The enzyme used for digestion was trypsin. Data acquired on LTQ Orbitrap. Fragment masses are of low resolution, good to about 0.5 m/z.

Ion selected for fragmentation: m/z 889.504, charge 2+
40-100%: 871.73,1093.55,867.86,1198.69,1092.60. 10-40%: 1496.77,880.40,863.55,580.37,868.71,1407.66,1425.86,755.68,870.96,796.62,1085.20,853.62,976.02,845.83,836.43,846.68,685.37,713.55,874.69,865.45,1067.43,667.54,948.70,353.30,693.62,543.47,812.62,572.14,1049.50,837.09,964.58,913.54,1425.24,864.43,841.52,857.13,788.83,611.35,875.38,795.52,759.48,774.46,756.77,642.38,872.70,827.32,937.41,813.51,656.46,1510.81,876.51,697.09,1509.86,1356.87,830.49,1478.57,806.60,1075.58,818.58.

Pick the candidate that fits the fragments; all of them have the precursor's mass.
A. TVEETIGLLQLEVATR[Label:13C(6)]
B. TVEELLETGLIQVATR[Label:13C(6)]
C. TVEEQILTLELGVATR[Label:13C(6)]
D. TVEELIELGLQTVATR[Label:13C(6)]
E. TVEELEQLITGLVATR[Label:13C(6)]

The answer is TVEELLETGLIQVATR[Label:13C(6)], option B.

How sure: secure, 99%
Ion assignments: 353.30 is y3; 580.37 is y5; 806.60 is y7; 863.55 is y8; 964.58 is y9; 1093.55 is y10; 685.37 is b6; 1198.69 is b11; 1425.86 is b13; 1496.77 is b14; 1075.58 is y10-H2O; 880.40 is p-H2O++; 864.43 is y8 isotope